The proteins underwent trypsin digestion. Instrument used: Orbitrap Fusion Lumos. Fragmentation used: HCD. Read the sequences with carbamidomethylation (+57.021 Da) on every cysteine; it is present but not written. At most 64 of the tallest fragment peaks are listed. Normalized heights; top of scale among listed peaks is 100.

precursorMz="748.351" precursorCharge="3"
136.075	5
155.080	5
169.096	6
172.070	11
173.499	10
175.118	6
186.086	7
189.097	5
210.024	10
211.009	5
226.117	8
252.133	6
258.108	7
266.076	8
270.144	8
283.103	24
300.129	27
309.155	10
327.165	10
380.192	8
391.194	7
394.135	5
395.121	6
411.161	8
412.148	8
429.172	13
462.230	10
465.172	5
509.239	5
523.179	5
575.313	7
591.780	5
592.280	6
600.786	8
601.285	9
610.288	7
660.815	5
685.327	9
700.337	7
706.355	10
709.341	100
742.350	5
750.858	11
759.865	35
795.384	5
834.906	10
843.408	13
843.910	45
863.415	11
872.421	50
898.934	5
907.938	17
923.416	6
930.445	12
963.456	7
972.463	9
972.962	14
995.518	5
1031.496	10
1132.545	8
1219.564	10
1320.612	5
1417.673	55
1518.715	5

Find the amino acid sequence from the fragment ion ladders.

The neutral mass of the precursor (m/z 748.351, 3+) is 2242.031 Da.

Stepping through the y ions from the C-terminus, beginning from water plus a proton (19.018):
y1 175.118: +156.100 = R
y3 391.194: +216.076 = possibly D + T, or E + S
y4 462.230: +71.036 = A
y5 575.313: +113.083 = L/I
y6 706.355: +131.042 = M
y7 843.408: +137.053 = H
y8 930.445: +87.037 = S
y9 1031.496: +101.051 = T
y10 1132.545: +101.049 = T
y11 1219.564: +87.019 = S
y12 1320.612: +101.048 = T
y13 1417.673: +97.061 = P
y14 1518.715: +101.042 = T
Remainder from the last y ion to MH+: 724.32 = a gap of unknown composition

b-ion ladder, read starting at the N-terminus, from a single proton (1.007):
b2 172.070: +171.063 = possibly G + N
b3 300.129: +128.059 = Q
b4 429.172: +129.043 = E
b? 923.416: +494.244 = a gap of unknown composition

Across the two ladders, b 429.172 to the complement of y 1518.715: 296.16 = a gap of unknown composition

These singly charged ions give only part of the sequence: [171.063]QE[296.16]TPTSTTSHMLA[216.076]R. Leu and Ile weigh the same, so both are written L.

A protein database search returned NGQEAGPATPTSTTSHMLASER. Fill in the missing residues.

- NG: calculated 171.064, observed 171.063
- AGPA: calculated 296.148, observed 296.16
- SE: calculated 216.075, observed 216.076
Whole peptide: calculated 2242.028 Da, measured 2242.031.

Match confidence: 99%
Ion assignments: 709.341 [y13^2] | 1417.673 [y13] | 872.421 [y17^2] | 843.910 [y16^2] | 759.865 [y14^2] | 300.129 [b3] | 283.103 [b3-NH3] | 907.938 [y18^2] | 972.962 [y19^2 isotope] | 843.408 [y7] | 429.172 [b4] | 930.445 [y8] | 750.858 [y14-H2O^2] | 863.415 [y17-H2O^2] | 172.070 [b2] | 834.906 [y16-H2O^2] | 327.165 [GPAT internal] | 1031.496 [y9] | 462.230 [y4] | 706.355 [y6] | 1219.564 [y11] | 972.463 [y19^2] | 601.285 [y11-H2O^2] | 412.148 [b4-NH3] | 226.117 [AGP internal] | 411.161 [b4-H2O] | 270.144 [PAT internal] | 1132.545 [y10] | 575.313 [y5] | 186.086 [GQ internal] | 963.456 [y19-H2O^2] | 610.288 [y11^2] | 258.108 [QE internal] | 391.194 [y3] | 700.337 [y13-H2O^2] | 923.416 [b10] | 175.118 [y1] | 169.096 [PA internal] | 252.133 [PAT-H2O internal] | 660.815 [y12^2] | 1320.612 [y12] | 795.384 [y15^2] | 742.350 [precursor-H2O^3] | 1518.715 [y14] | 155.080 [GP internal] | 898.934 [y18-H2O^2]